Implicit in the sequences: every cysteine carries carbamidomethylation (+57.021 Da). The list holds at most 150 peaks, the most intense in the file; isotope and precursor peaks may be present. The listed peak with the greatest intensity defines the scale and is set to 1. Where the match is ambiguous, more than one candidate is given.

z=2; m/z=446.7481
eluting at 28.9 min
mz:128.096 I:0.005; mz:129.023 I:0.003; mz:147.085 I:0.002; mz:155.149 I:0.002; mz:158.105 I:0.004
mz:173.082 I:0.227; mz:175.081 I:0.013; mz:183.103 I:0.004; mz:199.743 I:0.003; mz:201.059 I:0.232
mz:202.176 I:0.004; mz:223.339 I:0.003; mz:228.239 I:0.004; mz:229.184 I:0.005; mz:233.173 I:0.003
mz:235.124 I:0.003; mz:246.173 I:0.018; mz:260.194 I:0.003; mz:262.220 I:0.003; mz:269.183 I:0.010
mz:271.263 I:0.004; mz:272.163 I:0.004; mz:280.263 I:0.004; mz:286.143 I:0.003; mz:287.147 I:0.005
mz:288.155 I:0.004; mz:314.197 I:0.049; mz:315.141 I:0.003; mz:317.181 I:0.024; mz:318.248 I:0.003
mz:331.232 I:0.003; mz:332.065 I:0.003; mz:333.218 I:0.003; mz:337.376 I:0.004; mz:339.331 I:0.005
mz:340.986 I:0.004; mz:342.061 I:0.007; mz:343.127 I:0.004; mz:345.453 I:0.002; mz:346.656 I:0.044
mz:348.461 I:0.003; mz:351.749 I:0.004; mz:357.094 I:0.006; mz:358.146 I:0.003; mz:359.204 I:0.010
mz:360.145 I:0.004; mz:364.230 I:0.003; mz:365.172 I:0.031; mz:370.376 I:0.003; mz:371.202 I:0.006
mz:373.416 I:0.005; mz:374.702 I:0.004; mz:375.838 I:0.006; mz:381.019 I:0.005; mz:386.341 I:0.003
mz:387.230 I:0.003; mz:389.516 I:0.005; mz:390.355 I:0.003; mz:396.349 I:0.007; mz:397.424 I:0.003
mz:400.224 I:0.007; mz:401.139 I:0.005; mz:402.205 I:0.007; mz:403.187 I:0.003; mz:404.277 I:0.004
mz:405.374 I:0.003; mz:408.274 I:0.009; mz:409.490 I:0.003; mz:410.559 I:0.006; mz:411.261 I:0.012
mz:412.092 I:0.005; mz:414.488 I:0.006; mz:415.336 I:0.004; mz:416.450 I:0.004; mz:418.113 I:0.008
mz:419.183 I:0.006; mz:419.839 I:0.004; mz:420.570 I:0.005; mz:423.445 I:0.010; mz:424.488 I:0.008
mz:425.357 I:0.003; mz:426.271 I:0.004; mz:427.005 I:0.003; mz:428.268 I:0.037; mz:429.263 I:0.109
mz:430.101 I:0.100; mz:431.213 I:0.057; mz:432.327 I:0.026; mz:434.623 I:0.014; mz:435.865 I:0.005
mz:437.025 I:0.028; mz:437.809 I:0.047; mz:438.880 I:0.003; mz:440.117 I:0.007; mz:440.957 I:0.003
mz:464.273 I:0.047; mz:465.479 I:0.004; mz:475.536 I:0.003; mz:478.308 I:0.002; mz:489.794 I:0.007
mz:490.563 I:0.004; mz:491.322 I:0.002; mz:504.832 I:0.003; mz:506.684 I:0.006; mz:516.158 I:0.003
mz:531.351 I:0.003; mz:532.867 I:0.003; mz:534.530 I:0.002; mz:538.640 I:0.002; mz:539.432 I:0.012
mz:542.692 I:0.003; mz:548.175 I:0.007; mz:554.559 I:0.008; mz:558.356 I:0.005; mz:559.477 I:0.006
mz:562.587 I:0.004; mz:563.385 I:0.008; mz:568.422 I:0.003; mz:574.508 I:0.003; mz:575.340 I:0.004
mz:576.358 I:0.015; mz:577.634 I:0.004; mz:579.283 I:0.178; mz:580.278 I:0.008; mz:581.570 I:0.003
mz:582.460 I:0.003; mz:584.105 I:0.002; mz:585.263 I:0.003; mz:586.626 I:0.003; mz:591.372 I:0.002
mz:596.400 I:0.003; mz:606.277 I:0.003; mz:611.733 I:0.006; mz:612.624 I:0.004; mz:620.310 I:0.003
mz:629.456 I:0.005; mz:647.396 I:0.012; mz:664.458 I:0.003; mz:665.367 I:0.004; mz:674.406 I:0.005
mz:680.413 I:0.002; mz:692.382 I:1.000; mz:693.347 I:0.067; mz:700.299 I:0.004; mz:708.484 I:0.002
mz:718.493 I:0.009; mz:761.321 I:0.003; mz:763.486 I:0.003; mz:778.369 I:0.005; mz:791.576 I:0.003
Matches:
#1 TVIDFAAR, 99%
Modified residues: none
Precursor error: +0.3 ppm
Share of listed intensity explained: 45%
Bonds covered: 4 of 7
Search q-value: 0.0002
From protein: Putative cytochrome P450 138 (cyp138, P9WPM3)
Protein positions: 316-323
Taxon: Mycobacterium tuberculosis
Neutral mass: 891.482 Da
Stretches of unproven order: T1-V2, A6-R8
Interpreted peaks: b3 at 314.20, y3 at 317.18, y7-H2O++ at 387.23, y4 at 464.27, y5 at 579.28, y5 M+1 at 580.28, y6 at 692.38

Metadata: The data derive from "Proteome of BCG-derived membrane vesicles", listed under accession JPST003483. Source species: Mycobacterium tuberculosis variant bovis BCG. The protein sample was treated with trypsin for digestion. Mass spectrometer used: LTQ Orbitrap Velos Pro.